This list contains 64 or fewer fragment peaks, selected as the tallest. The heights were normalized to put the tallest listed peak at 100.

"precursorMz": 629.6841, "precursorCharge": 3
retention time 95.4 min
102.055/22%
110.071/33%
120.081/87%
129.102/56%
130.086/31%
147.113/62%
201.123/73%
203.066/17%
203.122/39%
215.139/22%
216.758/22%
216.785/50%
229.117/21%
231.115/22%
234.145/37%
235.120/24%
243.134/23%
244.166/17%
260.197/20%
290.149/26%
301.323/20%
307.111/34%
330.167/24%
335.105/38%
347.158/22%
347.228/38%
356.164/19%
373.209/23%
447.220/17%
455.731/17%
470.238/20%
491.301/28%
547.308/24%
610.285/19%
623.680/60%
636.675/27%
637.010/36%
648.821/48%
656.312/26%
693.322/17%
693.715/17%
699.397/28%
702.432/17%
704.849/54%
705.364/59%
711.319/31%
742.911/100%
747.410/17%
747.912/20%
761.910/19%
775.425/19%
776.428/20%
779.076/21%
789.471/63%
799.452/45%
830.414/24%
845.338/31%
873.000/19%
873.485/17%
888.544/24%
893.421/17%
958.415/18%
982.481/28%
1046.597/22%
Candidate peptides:
- QPNRMTLSAVSELILSK (90%)
Mods: none; Chemical formula: C81H143N23O26S; Theoretical neutral mass: 1886.0295 Da; Share of listed intensity explained: 35%; Cleavages seen: 7 of 16; Organism: Mus musculus; Neutral mass: 1886.030 Da; Order taken from the database: Q1-L7, S8-A9, E12-I14
Peak labels: {"102.055": "immonium E", "129.102": "y1-18", "130.086": "y1-17", "147.113": "y1", "234.145": "y2", "330.167": "SEL internal", "347.228": "y3", "356.164": "b6-17^2", "373.209": "TLSA internal", "455.731": "b8-18^2", "623.680": "p-18^3", "648.821": "b12-18^2", "702.432": "y6", "705.364": "b13-18^2", "711.319": "b6-17", "761.910": "b14-18^2", "789.471": "y7", "888.544": "y8", "982.481": "b9-17", "1046.597": "y10"}

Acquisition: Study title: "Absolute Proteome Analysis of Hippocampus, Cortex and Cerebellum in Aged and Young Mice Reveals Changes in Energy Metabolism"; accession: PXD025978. The sample was taken from Mus musculus. Label-free total protein approach proteomics comparing young (1 month) and aged (22 month) mouse brains. Hippocampus, frontal cortex and cerebellum from five animals per age group were analysed to assess age-related changes in energy metabolism and neurotransmission proteins. Recorded for this sample: strain: C57BL/10J; extract: SDS lysate, MED FASP LysC and trypsin digest. The protease here was trypsin. MS instrument: Q Exactive HF | fragmentation: HCD.